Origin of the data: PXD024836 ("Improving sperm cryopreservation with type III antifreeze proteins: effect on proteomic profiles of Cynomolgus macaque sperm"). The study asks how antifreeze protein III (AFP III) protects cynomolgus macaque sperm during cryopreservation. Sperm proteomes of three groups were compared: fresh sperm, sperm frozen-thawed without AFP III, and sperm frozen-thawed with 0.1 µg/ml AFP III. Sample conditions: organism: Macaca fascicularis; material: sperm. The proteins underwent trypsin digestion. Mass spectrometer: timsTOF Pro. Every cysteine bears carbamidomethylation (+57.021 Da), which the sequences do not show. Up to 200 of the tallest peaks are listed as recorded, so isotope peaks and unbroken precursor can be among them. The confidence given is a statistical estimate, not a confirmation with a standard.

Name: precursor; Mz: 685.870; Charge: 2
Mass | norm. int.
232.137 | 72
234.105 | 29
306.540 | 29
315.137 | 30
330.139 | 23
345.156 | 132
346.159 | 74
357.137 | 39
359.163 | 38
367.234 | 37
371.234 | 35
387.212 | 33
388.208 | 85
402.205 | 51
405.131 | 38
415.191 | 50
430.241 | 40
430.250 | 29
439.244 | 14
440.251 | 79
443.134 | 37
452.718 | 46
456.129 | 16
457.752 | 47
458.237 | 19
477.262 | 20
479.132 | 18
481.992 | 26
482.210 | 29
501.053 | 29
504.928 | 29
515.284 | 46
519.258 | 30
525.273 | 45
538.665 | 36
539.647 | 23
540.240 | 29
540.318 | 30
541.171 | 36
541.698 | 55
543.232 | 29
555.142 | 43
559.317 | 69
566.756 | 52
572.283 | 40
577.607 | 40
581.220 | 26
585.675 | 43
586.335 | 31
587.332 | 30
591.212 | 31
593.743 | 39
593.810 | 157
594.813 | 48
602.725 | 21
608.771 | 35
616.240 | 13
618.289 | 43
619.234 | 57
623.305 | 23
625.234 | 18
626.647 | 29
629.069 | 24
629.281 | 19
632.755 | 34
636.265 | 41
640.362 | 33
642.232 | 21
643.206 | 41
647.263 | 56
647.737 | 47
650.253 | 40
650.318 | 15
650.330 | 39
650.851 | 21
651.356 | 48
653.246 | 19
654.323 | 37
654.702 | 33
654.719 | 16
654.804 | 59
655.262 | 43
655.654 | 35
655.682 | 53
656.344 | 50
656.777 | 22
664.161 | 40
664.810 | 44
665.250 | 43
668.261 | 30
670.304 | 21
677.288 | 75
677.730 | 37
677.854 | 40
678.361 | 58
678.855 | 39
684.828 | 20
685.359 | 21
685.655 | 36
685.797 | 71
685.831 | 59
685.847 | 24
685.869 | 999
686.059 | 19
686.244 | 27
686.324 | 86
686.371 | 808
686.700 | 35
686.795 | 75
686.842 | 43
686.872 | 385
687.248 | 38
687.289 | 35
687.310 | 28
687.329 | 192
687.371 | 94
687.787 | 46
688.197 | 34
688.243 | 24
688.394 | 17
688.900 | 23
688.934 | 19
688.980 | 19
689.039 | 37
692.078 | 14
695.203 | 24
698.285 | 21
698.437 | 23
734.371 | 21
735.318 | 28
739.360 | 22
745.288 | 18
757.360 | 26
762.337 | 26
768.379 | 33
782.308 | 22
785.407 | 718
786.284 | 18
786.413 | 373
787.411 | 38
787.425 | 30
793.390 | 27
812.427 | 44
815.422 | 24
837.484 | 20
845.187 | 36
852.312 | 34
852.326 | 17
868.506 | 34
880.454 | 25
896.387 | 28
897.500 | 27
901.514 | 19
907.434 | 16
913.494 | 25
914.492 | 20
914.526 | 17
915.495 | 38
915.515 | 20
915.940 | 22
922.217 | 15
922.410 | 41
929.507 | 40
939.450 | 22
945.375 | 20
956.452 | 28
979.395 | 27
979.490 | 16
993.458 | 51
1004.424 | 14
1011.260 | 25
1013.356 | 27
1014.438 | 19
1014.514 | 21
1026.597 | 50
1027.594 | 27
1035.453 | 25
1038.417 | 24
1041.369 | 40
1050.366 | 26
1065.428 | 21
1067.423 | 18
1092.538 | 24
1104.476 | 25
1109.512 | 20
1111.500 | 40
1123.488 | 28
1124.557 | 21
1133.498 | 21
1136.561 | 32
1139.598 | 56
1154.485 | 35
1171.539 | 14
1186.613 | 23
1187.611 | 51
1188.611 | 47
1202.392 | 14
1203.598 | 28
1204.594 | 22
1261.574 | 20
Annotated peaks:
y2+ +GR	232.137
y5+ +IVN[+0.9840]	559.317
y7+ +PE	785.407
y8+ +K	913.494
y9+ +L	1026.597
y10+ +C	1186.613
y10++	593.810
b3+ +ALC	345.156
b4+ +L	458.237
b5+ +K	586.335
b7+ +PE	812.427
b10+ +IVN[+0.9840]	1139.598
y3-NH3+	330.139
y7-NH3+	768.379
parent++	685.869
y7+ M+1	786.413
y7+ M+2	787.411
y8+ M+1	914.492
y9+ M+1	1027.594
Proposed peptides:
  ALCLKPEIVN[+0.9840]GR | 0.45